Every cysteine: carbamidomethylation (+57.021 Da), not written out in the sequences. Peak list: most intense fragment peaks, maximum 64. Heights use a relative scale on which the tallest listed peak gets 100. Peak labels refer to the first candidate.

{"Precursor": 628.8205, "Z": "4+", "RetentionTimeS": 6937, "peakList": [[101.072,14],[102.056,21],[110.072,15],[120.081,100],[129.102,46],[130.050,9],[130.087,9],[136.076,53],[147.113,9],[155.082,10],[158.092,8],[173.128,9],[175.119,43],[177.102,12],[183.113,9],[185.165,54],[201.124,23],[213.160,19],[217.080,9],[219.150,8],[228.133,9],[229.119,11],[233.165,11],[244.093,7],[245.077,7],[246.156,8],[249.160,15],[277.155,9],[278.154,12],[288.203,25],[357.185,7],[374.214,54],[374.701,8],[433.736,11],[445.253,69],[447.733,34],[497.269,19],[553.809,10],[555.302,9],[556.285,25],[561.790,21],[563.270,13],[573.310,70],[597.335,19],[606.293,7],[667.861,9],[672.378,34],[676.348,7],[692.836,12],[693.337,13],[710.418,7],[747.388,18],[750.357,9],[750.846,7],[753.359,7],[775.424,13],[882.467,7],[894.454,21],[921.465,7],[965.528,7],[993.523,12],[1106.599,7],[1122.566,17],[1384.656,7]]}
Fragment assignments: 175.119 y1; 246.156 y2; 374.214 y4; 445.253 y5; 573.310 y6; 672.378 y7; 213.160 b2; 775.424 b7; 553.809 b10++; 667.861 b12++; 158.092 y1-NH3; 357.185 y4-NH3; 556.285 y6-NH3; 185.165 a2; 155.082 int PG; 201.124 int DI-CO; 217.080 int N(deam)E-CO; 228.133 int VQ; 229.119 int DI; 245.077 int N(deam)E; 563.270 int PGRHD; 676.348 int PGRHDI; 101.072 imm(Q); 102.056 imm(E); 110.072 imm(H); 120.081 imm(F)
Possible identities:
- LVPGRHDIAFVEFDN(deam)EVQAGAAR	85%
- LVPGRHDIAFVEFDNEVQAGAAR as its M+1 isotope	5%
Deamidation and a 13C precursor both add about 1 Da.
Mods: deamidation on N15
Formula: C111H170N32O35
Calculated monoisotopic mass: 2511.2506 Da
Precursor mass error: +0.9 ppm
Cleavages seen: 10 of 22
Measured neutral mass: 2511.253 Da

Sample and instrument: Sample from Homo sapiens. Conditions of this sample: strain: HUVEC (primary human umbilical vein endothelial cells); material: endothelial cells; treatment: interleukin 1-beta; extract: nuclear protein fraction; method: label-free DDA, Q Exactive. The protease here was trypsin. Precursors were fragmented using HCD.